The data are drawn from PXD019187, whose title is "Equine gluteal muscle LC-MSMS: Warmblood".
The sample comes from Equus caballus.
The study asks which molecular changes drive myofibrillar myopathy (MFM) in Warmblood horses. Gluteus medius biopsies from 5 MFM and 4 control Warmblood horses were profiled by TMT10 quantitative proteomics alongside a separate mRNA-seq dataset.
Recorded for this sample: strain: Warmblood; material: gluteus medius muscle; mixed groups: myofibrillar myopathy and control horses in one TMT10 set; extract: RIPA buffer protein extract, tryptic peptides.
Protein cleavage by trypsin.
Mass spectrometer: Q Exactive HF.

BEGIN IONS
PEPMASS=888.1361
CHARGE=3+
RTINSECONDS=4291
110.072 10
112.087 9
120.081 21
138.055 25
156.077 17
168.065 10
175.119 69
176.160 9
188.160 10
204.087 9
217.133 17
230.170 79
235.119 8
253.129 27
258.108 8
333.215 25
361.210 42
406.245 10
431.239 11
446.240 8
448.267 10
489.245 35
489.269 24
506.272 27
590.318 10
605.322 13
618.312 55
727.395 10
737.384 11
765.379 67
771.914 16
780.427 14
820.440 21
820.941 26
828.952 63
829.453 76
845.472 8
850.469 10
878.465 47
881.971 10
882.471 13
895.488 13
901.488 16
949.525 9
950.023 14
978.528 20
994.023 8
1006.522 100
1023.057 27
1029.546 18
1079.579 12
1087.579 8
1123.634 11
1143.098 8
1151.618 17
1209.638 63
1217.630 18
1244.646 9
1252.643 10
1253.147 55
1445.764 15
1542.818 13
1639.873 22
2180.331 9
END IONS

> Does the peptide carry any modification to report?
Yes. To report: a TMT 6/10/11-plex tag on the N-terminus.

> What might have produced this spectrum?
[+229.1629]-MQEFLQPPPRPPNPQAVPFSR
Match confidence: 99%

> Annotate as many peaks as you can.
b6 (1006.522), intact tag (230.170), y15 2+ 13C (829.453), y1 (175.119), b4 (765.379), y15 2+ (828.952), y11 (1209.638), b3 (618.312), b5 (878.465), b1 (361.210), y4-NH3 (489.245), y4 (506.272), y18 2+ (1023.057), y15-NH3 2+ 13C (820.941), a1 (333.215), b2 (489.269), y15-NH3 (1639.873), imm. F (120.081), y15-NH3 2+ (820.440), a6 (978.528), b16 2+ (1029.546), y20 2+ (1151.618), y14-NH3 2+ (771.914), y8 (901.488), y13-NH3 (1445.764), y14 2+ (780.427), y17 2+ 13C (950.023), precursor-NH3 3+ (882.471), y14-NH3 (1542.818), a4 (737.384), a3 (590.318), int(PPPR) (448.267), b10 2+ (727.395), a5 (850.469), imm. R-NH3 (112.087), b20 2+ (1244.646), y17 2+ (949.525), int(QE) (258.108), y19 2+ (1087.579), b15 2+ (994.023), y20-NH3 2+ (1143.098)